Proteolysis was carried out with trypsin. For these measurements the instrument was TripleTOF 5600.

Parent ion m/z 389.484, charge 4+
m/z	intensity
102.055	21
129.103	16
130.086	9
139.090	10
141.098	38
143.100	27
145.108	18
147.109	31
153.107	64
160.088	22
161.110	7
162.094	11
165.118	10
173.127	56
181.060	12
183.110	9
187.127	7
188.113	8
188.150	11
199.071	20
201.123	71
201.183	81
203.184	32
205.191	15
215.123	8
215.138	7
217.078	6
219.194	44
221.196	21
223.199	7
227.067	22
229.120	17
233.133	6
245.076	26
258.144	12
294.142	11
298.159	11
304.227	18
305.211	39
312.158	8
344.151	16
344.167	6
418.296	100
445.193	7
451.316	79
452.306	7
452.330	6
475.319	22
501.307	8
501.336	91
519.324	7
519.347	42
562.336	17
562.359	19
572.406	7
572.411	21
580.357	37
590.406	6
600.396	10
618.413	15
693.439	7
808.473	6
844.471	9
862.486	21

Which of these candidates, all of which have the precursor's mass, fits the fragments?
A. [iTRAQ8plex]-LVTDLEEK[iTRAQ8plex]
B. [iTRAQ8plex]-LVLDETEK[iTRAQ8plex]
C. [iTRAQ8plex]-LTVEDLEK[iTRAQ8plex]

Candidate C.

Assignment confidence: very strong
Fragment annotation:
  102.06 immonium E
  305.21 intact tag
  418.30 b1+
  445.19 int. TVED
  451.32 y1+
  501.34 b2-H2O+
  519.35 b2+
  562.36 y2-H2O+
  580.36 y2+
  590.41 a3+
  600.40 b3-H2O+
  618.41 b3+
  693.44 y3+
  808.47 y4+
  844.47 b5-H2O+
  862.49 b5+